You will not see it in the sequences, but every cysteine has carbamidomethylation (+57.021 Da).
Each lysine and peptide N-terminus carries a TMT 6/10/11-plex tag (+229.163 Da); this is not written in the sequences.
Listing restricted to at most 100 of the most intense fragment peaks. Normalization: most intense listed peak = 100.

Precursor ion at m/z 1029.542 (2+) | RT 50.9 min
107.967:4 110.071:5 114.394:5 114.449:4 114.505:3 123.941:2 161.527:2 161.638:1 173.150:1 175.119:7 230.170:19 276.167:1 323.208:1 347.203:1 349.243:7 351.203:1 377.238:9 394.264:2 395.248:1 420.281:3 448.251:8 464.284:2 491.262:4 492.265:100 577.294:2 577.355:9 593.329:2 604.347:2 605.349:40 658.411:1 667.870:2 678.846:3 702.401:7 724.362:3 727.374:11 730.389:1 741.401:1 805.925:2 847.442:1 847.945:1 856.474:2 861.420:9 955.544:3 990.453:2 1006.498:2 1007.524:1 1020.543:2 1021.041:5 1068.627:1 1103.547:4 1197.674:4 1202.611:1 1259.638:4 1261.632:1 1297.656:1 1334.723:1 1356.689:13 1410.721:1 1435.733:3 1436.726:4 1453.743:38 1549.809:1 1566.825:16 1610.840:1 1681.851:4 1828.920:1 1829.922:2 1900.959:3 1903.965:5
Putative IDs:
1) FDLPPGVLEHFETATR - 99%
Matched intensity: 86%
Protein match: Hemocyanin subunit 6 (K4EJG5)
Protein positions: 396-411
Matched peaks: H immonium at 110.071 | y1 at 175.119 | whole tag at 230.170 | y2 at 276.167 | y3 at 347.203 | a1 at 349.243 | internal PPGV at 351.203 | b1 at 377.238 | y4 at 448.251 | internal PPGVL at 464.284 | b2 at 492.265 | y5 at 577.294 | a3 at 577.355 | internal PPGVLE at 593.329 | b3 at 605.349 | b10^2 at 667.870 | y12^2 at 678.846 | b4 at 702.401 | y6 at 724.362 | y13^2 at 727.374 | b11^2 at 741.401 | b12^2 at 805.925 | b13-H2O^2 at 847.442 | b13-H2O^2 isotope at 847.945 | b6 at 856.474 | y7 at 861.420 | b7 at 955.544 | parent-H2O^2 at 1020.543 | parent-NH3^2 at 1021.041 | b8 at 1068.627 | y9 at 1103.547 | b9 at 1197.674 | y10 at 1202.611 | y11 at 1259.638 | b10 at 1334.723 | y12 at 1356.689 | y13-H2O at 1435.733 | y13-NH3 at 1436.726 | y13 at 1453.743 | y14-NH3 at 1549.809 | y14 at 1566.825 | b12 at 1610.840 | y15 at 1681.851

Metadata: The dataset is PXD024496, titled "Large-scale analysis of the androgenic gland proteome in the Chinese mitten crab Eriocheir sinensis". Sample: Eriocheir sinensis. Proteome profiling of the androgenic gland of the Chinese mitten crab, part of a genome project that combined multiple omics to study sexual development. Androgenic gland samples from three crabs were analysed with no experimental groups. Experimental condition: material: androgenic gland. Proteins were proteolysed with trypsin. Instrument used: Q Exactive HF. Fragmentation used: HCD.